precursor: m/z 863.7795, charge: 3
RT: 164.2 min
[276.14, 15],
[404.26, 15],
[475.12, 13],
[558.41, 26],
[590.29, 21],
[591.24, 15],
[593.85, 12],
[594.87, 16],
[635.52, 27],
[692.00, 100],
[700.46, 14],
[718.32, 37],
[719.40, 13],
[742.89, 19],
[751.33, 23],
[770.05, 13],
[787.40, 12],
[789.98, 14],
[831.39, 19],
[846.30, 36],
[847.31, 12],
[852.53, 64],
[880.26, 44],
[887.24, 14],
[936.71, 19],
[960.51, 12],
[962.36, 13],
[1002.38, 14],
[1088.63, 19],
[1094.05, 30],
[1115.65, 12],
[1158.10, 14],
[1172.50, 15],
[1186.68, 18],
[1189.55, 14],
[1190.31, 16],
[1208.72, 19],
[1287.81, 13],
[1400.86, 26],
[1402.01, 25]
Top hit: (+229.16)-ESQLAEDIATITQEIQDAQTR [0.99]
Mods: a TMT 6/10/11-plex tag on the N-terminus; Molecular formula: C105[13C]4H182N29[15N]O42; Theoretical neutral mass: 2588.3132 Da; Error: +1.3 ppm; Intensity explained: 63%; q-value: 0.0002
Peaks accounted for: {"276.14": "y2", "404.26": "y3", "558.41": "b8++", "590.29": "y5", "593.85": "b9++", "635.52": "b10-H2O++", "692.00": "b11-H2O++", "718.32": "y6", "719.40": "y6 13C", "751.33": "b12++", "831.39": "y7", "880.26": "b14++", "936.71": "b15++", "960.51": "y8", "1002.38": "b7", "1088.63": "y9", "1094.05": "b18++", "1115.65": "b8", "1186.68": "b9", "1189.55": "y10", "1287.81": "b10", "1400.86": "b11", "1402.01": "b11 13C"}

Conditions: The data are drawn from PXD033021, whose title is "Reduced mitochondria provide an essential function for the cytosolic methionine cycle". The origin of the sample is Paratrimastix pyriformis. The sample: material: cells; tmt channels: differential centrifugation subcellular fractions (LOPIT). Enzyme used for proteolysis: trypsin. Measured on Orbitrap Fusion (CID). The fragment scans are low resolution (about ±0.5 m/z).